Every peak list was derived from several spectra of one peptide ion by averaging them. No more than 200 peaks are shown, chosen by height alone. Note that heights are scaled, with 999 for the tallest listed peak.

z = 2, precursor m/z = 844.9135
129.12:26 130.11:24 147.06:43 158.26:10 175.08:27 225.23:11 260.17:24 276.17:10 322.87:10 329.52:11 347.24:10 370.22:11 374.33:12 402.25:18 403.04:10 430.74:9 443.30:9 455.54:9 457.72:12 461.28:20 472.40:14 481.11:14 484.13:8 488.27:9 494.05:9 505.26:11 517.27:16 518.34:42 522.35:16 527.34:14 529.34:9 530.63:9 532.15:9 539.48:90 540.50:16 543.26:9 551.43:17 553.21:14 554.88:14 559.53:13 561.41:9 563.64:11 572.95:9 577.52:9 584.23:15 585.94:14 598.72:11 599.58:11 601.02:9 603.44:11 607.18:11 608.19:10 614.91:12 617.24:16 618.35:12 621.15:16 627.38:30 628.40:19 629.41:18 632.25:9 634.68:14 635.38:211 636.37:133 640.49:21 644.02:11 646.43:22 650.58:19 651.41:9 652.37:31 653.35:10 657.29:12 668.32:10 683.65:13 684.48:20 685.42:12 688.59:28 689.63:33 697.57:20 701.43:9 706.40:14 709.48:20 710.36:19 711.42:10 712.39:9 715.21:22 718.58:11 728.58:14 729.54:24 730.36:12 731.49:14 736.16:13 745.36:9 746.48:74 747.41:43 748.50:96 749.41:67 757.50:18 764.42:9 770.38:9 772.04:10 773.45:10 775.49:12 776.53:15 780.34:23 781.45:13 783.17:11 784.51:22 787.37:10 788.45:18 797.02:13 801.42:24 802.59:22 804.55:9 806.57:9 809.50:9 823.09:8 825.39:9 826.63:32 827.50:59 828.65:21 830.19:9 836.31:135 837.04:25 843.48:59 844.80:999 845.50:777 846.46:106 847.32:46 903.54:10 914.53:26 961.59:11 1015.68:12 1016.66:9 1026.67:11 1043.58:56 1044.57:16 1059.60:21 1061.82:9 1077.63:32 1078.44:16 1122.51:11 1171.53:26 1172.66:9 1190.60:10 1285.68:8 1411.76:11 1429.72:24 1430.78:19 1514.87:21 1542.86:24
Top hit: RASSPQTDAEQGGGSLK (confidence 99%)
Formula: C67H113N23O28
Order taken from the database: R1-S4, D8-A9
Peak identities: 635.38 [y13-H2O^2]; 836.31 [parent-H2O^2]; 1043.58 [b10]; 147.06 [y1]; 518.34 [y6]; 627.38 [b6]; 1171.53 [b11]; 914.53 [b9]; 1429.72 [b15]; 260.17 [y2]; 1542.86 [b16]; 646.43 [y7]; 461.28 [y5]; 1430.78 [b15 isotope]; 402.25 [b4]; 775.49 [y8]; 374.33 [a4]; 961.59 [y10]; 347.24 [y3]; 1190.60 [y12]; 825.39 [b8-H2O]; 443.30 [y5-H2O]; 1285.68 [b13]

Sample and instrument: Taxon: Zea mays. Peptides were fragmented with HCD. Fragment masses are of low resolution, good to about 0.5 m/z.